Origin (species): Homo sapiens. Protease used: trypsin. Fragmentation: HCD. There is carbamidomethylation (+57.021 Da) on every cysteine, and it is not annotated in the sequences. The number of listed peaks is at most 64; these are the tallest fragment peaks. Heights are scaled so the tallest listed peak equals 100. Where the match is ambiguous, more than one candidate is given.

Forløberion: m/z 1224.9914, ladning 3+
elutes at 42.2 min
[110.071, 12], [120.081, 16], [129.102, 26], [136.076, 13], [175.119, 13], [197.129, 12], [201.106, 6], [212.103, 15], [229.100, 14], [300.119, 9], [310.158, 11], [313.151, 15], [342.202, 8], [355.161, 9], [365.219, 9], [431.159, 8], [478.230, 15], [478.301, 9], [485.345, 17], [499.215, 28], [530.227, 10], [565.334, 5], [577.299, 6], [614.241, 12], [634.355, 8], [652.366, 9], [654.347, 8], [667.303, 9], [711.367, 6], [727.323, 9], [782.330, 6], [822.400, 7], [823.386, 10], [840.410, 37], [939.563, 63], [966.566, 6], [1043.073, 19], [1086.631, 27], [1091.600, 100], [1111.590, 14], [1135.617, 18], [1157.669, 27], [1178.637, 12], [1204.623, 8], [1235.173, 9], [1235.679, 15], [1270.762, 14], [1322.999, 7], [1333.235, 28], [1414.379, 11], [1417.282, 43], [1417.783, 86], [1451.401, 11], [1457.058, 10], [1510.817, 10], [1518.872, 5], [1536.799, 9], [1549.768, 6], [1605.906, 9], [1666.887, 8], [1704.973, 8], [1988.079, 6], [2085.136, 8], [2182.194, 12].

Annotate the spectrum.
175.119,y(1) +R
939.563,y(8)
1086.631,y(9) +F
1157.669,y(10) +A
1270.762,y(11) +L
1518.872,y(13) +TF
1605.906,y(14) +S
1704.973,y(15) +V
1988.079,y(18) +PAD
2085.136,y(19) +P
1043.073,y(19)^2
2182.194,y(20) +P
1091.600,y(20)^2
1178.637,y(22)^2 +SS
1235.173,y(23)^2 +L
1333.235,y(25)^2 +PV
1417.282,y(27)^2 +PA
342.202,b(3) +ILD
654.347,b(6) +PNT
711.367,b(7) +G
840.410,b(8) +E
1204.623,b(12)
822.400,b(8)-H2O
823.386,b(8)-NH3
197.129,int PV
212.103,int PN
313.151,int PNT
355.161,int GEPA
365.219,int PAPV
478.230,int PPPAD
478.301,int PAPVL
499.215,int PNTGE
565.334,int PAPVLS
577.299,int PPPADV
652.366,int PSPEKL
120.081,imm F
1235.679,y(23)^2 13C
1417.783,y(27)^2 13C

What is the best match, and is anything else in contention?
ILDPNTGEPAPVLSSPPPADVSTFLAFPSPEKLLR [99%]

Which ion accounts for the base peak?
The peak at m/z 1091.600 is y(20)^2: the last 20 residues (PPPADVSTFLAFPSPEKLLR), charge 2+.

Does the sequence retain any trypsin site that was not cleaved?
1 missed, following K32.

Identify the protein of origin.
Ran GTPase-activating protein 1 (RANGAP1, P46060), residues 414 to 448.